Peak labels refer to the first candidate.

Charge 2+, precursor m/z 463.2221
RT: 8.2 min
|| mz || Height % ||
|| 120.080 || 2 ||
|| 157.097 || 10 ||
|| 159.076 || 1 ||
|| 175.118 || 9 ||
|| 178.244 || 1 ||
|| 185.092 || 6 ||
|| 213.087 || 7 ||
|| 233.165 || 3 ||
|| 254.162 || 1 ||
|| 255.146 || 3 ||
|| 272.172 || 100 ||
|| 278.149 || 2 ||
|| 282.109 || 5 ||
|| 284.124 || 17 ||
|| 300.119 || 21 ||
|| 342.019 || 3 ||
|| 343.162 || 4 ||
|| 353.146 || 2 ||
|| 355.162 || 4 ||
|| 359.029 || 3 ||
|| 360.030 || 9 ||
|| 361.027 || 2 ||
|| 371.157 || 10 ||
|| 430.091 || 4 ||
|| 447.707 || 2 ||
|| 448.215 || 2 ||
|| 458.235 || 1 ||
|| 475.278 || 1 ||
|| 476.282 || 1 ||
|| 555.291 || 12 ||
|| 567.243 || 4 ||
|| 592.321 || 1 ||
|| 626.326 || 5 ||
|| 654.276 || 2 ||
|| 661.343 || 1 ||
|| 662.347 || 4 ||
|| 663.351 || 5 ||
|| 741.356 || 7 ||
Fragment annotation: y1 = 175.118, y2 = 272.172, y4 = 458.235, y5 = 555.291, y5++ = 278.149, y6 = 626.326, y7 = 741.356, b2 = 185.092, b3 = 300.119, b4 = 371.157, b7 = 654.276, y2-H2O = 254.162, y2-NH3 = 255.146, b3-H2O = 282.109, b4-H2O = 353.146, a2 = 157.097, a4 = 343.162, internal PD = 213.087, internal PDA = 284.124, internal DAPA = 355.162, internal PDAPAD = 567.243
ID: SPDAPADPR
Certainty: 0.99
PTMs: none
Calculated mass: 924.4301 Da
Precursor mass error: -0.5 ppm
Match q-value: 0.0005
Source protein: Uncharacterized protein (I4F81_012767, A0ACC3CJX2)
Neutral mass: 924.430 Da
Order not shown by the fragments: S1-P2, A6-D7

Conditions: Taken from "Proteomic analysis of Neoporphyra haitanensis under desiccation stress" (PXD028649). This one is from Pyropia haitanensis. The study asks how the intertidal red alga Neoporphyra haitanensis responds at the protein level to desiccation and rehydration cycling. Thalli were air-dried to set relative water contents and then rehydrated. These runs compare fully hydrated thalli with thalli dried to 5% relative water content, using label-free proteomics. Experimental condition: material: thalli; treatment: desiccation to 5% relative water content. Proteolysis: trypsin. Spectra were acquired by HCD fragmentation; the instrument was Orbitrap Fusion Lumos.